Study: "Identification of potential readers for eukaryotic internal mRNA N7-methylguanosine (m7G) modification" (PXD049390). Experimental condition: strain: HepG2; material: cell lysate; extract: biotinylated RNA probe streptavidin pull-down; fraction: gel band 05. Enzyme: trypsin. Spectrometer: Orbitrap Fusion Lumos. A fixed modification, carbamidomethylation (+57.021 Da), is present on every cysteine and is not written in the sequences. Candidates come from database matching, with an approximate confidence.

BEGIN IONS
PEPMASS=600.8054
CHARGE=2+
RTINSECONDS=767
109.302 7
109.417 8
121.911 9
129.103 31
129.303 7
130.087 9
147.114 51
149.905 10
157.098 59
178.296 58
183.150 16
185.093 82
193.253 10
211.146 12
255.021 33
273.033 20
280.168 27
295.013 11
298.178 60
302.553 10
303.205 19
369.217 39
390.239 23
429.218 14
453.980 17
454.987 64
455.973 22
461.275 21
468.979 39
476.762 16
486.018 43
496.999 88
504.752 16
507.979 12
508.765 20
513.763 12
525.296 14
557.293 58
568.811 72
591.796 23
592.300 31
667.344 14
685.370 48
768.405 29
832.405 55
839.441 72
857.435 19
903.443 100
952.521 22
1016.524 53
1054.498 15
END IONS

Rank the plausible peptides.
SPLAM(+15.99)SHASGVK
Confidence: very strong

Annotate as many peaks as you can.
903.443 is y9+ | 185.093 is b2+ | 839.441 is y9-CH4SO+ | 568.811 is parent-CH4SO++ | 298.178 is b3+ | 157.098 is a2+ | 557.293 is y11++ | 832.405 is y8+ | 1016.524 is y10+ | 147.114 is y1+ | 685.370 is y7+ | 369.217 is b4+ | 129.103 is y1-H2O+ | 592.300 is parent-NH3++ | 768.405 is y8-CH4SO+ | 280.168 is b3-H2O+ | 390.239 is y4+ | 461.275 is y5+ | 508.765 is y10++ | 303.205 is y3+ | 183.150 is internal PL-CO | 1054.498 is b11+ | 429.218 is internal PLAM(+15.99) | 525.296 is y11-CH4SO++ | 211.146 is internal PL | 130.087 is y1-NH3+